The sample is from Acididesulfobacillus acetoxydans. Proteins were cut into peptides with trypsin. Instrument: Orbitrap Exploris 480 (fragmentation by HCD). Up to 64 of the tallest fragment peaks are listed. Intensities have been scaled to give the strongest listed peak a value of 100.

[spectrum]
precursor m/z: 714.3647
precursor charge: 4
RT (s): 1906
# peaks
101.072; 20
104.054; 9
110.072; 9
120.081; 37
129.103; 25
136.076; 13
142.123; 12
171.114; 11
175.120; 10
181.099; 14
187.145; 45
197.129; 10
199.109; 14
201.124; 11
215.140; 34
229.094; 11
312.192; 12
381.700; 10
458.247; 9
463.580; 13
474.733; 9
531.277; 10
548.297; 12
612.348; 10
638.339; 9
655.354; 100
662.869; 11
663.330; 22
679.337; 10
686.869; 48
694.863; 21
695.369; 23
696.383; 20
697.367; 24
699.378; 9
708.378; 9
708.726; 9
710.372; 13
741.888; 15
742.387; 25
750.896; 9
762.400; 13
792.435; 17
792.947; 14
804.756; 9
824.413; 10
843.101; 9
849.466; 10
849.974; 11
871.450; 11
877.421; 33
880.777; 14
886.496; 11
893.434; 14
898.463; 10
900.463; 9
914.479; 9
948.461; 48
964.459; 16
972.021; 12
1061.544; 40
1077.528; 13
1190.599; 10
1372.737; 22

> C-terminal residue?
The residue is arginine (R).

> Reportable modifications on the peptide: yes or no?
Yes. The peptide carries the following: oxidation on M12.

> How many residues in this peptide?
Residues: 25.

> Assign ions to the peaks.
y1 (175.120) | y4 (548.297) | y5 (663.330) | y6 (762.400) | y6^2+ (381.700) | y7 (877.421) | y8 (948.461) | y8^2+ (474.733) | y9 (1061.544) | y9^2+ (531.277) | y11^2+ (638.339) | y12 (1372.737) | y12^2+ (686.869) | y12^3+ (458.247) | y13^2+ (750.896) | y14^2+ (824.413) | y21^3+ (804.756) | y23^3+ (880.777) | b2 (215.140) | y13-H2O^2+ (741.888) | y13-NH3^2+ (742.387) | b2-H2O (197.129) | b11-NH3 (1190.599) | a2 (187.145) | internal GL (171.114) | internal PT-H2O (181.099) | internal PT (199.109) | internal NN (229.094) | internal PTI (312.192) | immonium Q (101.072) | immonium M (104.054) | immonium F (120.081)

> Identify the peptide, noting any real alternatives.
LTNNGLDKGFFM(ox)QPTILADVDNKMR [99%]